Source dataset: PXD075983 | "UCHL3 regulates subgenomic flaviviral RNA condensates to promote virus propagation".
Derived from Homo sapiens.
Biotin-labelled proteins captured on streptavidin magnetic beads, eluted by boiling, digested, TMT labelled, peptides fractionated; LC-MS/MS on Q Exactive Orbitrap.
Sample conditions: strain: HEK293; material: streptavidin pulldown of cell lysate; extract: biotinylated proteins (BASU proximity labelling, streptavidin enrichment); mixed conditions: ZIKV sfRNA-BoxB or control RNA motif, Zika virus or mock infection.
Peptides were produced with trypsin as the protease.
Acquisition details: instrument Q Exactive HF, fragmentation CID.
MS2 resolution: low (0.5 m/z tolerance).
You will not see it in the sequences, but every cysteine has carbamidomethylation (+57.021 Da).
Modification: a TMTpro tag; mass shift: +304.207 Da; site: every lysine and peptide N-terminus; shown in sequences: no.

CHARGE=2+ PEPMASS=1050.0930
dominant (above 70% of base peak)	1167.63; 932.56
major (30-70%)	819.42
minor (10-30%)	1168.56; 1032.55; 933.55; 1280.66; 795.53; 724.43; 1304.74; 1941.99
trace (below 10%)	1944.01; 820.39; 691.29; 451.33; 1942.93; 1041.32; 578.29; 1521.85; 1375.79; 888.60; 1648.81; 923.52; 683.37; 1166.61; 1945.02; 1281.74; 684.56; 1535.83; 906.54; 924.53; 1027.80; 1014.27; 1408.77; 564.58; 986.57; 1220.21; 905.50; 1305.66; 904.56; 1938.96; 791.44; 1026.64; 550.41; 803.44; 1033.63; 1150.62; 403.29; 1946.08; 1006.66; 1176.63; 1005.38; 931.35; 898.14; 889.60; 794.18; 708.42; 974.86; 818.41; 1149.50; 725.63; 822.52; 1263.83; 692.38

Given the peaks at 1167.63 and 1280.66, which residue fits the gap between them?
The interval measures 113.03 and matches leucine or isoleucine (L/I), residue mass 113.08.

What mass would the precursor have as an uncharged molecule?
2098.171 Da; that is (m/z − 1.00728) times 2.

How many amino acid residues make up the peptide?
Residues: 13.

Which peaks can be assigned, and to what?
* 451.33 = y(1) +K
* 564.58 = y(2) +L
* 724.43 = y(3) +C
* 795.53 = y(4) +A
* 923.52 = y(5) +Q
* 1167.63 = y(7) +PF
* 1280.66 = y(8) +L
* 1408.77 = y(9) +Q
* 1521.85 = y(10) +L
* 578.29 = b(3) +GSE
* 691.29 = b(4) +L
* 819.42 = b(5) +Q
* 932.56 = b(6) +L
* 1176.63 = b(8) +PF
* 1304.74 = b(9) +Q
* 1375.79 = b(10) +A
* 1535.83 = b(11) +C
* 1648.81 = b(12) +L
* 905.50 = y(5)-18
* 906.54 = y(5)-17
* 1150.62 = y(7)-17
* 550.41 = a(3)
* 791.44 = a(5)
* 904.56 = a(6)
* 1041.32 = precursor-18(2+)
* 692.38 = b(4) iso1
* 820.39 = b(5) iso1
* 933.55 = b(6) iso1
* 1168.56 = y(7) iso1
* 1281.74 = y(8) iso1
* 1305.66 = b(9) iso1

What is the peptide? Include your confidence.
- GSELQLPFQACLK: firm, 99%